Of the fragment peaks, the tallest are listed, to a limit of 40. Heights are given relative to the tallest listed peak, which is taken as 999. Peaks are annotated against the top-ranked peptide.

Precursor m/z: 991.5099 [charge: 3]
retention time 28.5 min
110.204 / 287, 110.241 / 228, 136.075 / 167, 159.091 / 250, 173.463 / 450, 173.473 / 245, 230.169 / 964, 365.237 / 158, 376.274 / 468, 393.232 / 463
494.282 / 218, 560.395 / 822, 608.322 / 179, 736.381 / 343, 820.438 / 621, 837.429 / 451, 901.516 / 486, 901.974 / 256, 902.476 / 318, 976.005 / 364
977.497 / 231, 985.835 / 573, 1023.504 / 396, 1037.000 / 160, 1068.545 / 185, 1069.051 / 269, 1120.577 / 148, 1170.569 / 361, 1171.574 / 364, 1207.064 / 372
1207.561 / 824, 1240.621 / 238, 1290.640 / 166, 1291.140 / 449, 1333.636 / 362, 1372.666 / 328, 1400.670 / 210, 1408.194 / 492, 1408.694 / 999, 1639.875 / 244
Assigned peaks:
  376.27 y1
  560.40 y3
  901.52 y6
  1639.88 y13
  820.44 y13++
  901.97 y14++
  1068.55 y16++
  1290.64 y21++
  393.23 b1
  494.28 b2
  608.32 b4
  736.38 b5
  837.43 b6
  1023.50 b7
  1170.57 b8
  1333.64 b9
  1207.06 b19++
  365.24 a1
  985.84 parent-NH3+++
  136.08 imm. Y
  159.09 imm. W
  230.17 intact tag
  902.48 y14++ isotope
  1069.05 y16++ isotope
  1171.57 b8 isotope
  1207.56 b19++ isotope
  1291.14 y21++ isotope
Shortlist:
#1 [+229.1629]-YTGGQTWFYPGWNAGRPEDAIK[+229.1629]: 99%
Modified residues: a TMT 6/10/11-plex tag on the N-terminus and a TMT 6/10/11-plex tag on K22
Chemical formula: C133[13C]8H200N32[15N]2O37
Calculated mass: 2971.5023 Da
Mass error: +1.9 ppm
Bond coverage: 11 of 21
Protein match: Protein transport protein SEC24 (CTHT_0048450, G0SB06)
Protein positions: 546-567
Precursor neutral mass: 2971.508 Da
Order taken from the database: P10-R16, P17-D19, A20-I21

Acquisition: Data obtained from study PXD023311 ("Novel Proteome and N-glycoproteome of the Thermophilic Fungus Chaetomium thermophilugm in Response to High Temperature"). Species of origin: Thermochaetoides thermophila. The sample: strain: CGMCC 3.17990; material: mycelium; medium: CCM medium; time: 3 days growth; temperature: 30, 50 and 55 °C mixed in one TMT set; fraction: 17. For digestion, trypsin was used. Precursors were fragmented using HCD; instrument: Q Exactive Plus.